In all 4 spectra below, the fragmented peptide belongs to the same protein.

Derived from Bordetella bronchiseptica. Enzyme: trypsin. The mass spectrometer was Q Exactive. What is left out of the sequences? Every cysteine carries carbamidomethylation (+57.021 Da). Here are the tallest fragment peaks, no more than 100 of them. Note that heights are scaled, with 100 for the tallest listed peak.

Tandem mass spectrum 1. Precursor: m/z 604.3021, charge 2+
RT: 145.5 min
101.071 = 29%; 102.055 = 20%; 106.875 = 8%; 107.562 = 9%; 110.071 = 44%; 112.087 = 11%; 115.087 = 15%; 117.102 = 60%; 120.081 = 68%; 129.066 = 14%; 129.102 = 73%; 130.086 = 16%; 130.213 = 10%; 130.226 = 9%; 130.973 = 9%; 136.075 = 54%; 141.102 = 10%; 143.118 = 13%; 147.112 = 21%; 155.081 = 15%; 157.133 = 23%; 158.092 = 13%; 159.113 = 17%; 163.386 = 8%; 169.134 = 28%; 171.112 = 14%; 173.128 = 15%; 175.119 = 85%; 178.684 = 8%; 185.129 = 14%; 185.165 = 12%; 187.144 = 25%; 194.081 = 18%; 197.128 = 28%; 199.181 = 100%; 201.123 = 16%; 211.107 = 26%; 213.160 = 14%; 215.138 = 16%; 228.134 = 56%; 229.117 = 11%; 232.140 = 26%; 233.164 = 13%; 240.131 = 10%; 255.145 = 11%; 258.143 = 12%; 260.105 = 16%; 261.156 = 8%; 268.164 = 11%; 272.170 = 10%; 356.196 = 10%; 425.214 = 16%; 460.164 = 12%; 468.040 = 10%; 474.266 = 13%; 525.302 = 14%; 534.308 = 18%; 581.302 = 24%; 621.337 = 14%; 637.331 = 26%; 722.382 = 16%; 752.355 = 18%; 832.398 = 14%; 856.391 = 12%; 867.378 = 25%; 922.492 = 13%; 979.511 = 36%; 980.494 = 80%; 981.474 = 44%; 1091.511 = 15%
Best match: VQLDDYLEGR
Confidence in the match: very high
Peak assignments: 101.071 = Q immonium, 102.055 = E immonium, 112.087 = R-17 immonium, 136.075 = Y immonium, 158.092 = y1-17, 175.119 = y1, 211.107 = b2-17, 228.134 = b2, 232.140 = y2, 474.266 = y4, 637.331 = y5, 752.355 = y6, 867.378 = y7

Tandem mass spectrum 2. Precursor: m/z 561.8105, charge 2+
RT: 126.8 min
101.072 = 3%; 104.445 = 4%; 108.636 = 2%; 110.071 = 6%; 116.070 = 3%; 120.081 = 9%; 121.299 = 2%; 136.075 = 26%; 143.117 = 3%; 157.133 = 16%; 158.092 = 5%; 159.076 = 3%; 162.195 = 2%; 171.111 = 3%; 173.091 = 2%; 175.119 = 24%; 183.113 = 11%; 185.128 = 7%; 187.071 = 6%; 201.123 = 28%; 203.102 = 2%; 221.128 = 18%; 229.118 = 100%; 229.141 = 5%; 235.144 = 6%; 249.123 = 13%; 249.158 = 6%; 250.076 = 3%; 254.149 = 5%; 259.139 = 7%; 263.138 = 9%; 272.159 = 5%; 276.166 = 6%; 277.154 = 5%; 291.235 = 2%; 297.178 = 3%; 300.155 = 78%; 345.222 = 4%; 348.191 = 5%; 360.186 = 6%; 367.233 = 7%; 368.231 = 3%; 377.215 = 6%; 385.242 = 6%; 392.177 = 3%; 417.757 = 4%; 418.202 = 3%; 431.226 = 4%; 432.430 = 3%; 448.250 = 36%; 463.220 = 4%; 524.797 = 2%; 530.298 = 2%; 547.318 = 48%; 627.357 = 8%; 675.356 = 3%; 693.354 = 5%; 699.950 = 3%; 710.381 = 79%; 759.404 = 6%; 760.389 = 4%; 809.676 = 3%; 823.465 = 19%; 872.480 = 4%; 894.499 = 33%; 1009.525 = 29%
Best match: IDALYVATTR
Confidence in the match: very high
Peak assignments: 136.075 = Y immonium, 143.117 = int. VA-28, 157.133 = int. AL-28, 158.092 = y1-17, 159.076 = int. DA-28, 171.111 = int. VA, 173.091 = int. AT, 175.119 = y1, 185.128 = int. AL, 187.071 = int. DA, 201.123 = a2, 203.102 = int. TT, 229.118 = b2, 235.144 = int. YV-28, 249.158 = int. LY-28, 259.139 = y2-17, 263.138 = int. YV, 272.159 = a3, 276.166 = y2, 277.154 = int. LY, 300.155 = b3, 348.191 = int. ALY, 360.186 = y3-17, 377.215 = y3, 431.226 = y4-17, 448.250 = y4, 463.220 = int. DALY, 547.318 = y5, 693.354 = y6-17, 710.381 = y6, 823.465 = y7, 894.499 = y8, 1009.525 = y9

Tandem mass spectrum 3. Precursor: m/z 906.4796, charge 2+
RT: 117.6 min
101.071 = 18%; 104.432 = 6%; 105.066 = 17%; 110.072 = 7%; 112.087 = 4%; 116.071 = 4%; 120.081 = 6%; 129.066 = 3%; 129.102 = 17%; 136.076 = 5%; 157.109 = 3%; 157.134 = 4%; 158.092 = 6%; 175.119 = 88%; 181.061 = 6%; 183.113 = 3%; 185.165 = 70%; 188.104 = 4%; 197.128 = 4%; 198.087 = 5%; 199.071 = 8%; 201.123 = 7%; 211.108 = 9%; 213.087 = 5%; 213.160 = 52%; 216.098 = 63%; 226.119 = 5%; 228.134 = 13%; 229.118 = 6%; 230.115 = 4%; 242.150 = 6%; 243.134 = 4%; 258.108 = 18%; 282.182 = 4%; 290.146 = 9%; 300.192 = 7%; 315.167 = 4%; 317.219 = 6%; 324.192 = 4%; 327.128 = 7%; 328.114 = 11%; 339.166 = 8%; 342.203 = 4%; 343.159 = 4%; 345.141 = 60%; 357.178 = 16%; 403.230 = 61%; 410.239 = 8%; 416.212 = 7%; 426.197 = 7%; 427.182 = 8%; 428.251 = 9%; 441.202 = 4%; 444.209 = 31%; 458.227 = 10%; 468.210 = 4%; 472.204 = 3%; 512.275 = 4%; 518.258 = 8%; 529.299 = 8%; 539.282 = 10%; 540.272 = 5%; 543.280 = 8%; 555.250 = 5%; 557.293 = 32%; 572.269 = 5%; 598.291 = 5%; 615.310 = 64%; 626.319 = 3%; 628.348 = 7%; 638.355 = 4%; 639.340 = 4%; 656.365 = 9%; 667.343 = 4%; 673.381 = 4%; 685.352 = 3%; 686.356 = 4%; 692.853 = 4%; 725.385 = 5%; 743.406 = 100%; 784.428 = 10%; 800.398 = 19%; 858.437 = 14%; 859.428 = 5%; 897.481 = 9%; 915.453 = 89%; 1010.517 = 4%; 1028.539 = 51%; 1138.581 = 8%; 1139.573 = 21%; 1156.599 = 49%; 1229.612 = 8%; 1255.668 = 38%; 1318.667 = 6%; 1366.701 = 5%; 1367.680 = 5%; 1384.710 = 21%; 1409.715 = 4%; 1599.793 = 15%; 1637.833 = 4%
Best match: LVSQEVQLGDKPDLDR
Confidence in the match: very high
Peak assignments: 101.071 = Q immonium, 112.087 = R-17 immonium, 157.109 = y1-18, 158.092 = y1-17, 175.119 = y1, 185.165 = a2, 188.104 = int. SQ-28, 198.087 = int. SQ-18, 201.123 = int. EV-28, 211.108 = int. EV-18, 213.087 = int. PD, 213.160 = b2, 216.098 = int. SQ, 228.134 = int. VQ, 229.118 = int. EV, 230.115 = int. QE-28, 242.150 = int. QL, 258.108 = int. QE, 282.182 = b3-18, 290.146 = y2, 300.192 = b3, 315.167 = int. VSQ, 327.128 = int. SQE-18, 339.166 = int. QEV-18, 345.141 = int. SQE, 357.178 = int. QEV, 403.230 = y3, 410.239 = b4-18, 428.251 = b4, 444.209 = int. VSQE, 458.227 = y8^2+, 518.258 = y4, 529.299 = a5, 539.282 = b5-18, 540.272 = b5-17, 557.293 = b5, 615.310 = y5, 638.355 = b6-18, 639.340 = b6-17, 656.365 = b6, 692.853 = y12^2+, 743.406 = y6, 784.428 = b7, 800.398 = y14^2+, 858.437 = y7, 897.481 = prec-18^2+, 915.453 = y8, 1010.517 = y9-18, 1028.539 = y9, 1138.581 = y10-18, 1139.573 = y10-17, 1156.599 = y10, 1255.668 = y11, 1366.701 = y12-18, 1367.680 = y12-17, 1384.710 = y12, 1409.715 = b13, 1599.793 = y14, 1637.833 = b15

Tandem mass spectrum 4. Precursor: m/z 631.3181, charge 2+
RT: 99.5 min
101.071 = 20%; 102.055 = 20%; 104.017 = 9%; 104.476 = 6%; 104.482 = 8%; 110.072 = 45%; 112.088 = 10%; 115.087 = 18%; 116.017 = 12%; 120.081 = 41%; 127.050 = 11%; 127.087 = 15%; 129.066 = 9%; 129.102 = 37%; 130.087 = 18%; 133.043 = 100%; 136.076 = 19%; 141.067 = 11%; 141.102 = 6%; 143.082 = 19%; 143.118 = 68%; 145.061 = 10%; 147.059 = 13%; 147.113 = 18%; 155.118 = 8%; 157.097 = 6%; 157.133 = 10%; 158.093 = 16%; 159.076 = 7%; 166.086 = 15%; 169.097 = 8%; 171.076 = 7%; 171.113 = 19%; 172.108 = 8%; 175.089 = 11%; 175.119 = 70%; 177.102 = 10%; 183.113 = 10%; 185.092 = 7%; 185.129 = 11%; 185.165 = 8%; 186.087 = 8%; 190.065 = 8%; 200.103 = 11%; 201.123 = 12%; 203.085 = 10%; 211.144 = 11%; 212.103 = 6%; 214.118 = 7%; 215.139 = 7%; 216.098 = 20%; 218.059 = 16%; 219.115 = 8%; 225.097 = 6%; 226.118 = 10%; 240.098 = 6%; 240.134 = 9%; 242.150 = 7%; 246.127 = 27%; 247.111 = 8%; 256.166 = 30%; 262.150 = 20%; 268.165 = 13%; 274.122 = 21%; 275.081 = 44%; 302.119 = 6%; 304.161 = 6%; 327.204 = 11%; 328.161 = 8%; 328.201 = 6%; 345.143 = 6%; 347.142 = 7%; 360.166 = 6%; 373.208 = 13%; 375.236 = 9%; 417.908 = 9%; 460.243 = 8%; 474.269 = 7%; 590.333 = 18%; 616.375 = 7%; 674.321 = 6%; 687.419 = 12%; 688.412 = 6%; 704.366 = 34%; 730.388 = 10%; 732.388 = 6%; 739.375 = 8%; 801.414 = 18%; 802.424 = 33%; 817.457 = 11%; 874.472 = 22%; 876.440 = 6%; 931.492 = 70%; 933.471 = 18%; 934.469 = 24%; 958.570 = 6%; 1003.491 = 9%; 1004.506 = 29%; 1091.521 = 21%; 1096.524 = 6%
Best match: GLCGGLNTNISR
Confidence in the match: very high
Peak assignments: 112.088 = R-17 immonium, 133.043 = C(cam) immonium, 143.118 = a2, 158.093 = y1-17, 171.113 = b2, 175.119 = y1, 262.150 = y2, 275.081 = int. CGG, 375.236 = y3, 590.333 = y5, 704.366 = y6, 817.457 = y7, 874.472 = y8, 931.492 = y9, 1091.521 = y10
Probable co-eluting peptide: AAIAMAQQAVER [z=2] - 143.082 = b2, 256.166 = b3, 304.161 = y2, 327.204 = b4, 474.269 = y4, 730.388 = y6

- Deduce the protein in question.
  ATP synthase gamma chain (atpG, Q7WEM8).

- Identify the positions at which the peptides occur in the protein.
  GLCGGLNTNISR (86-97), LVSQEVQLGDKPDLDR (133-148), VQLDDYLEGR (155-164), IDALYVATTR (165-174).

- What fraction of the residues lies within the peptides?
  Residue count: 48 covered of 301 total (16%).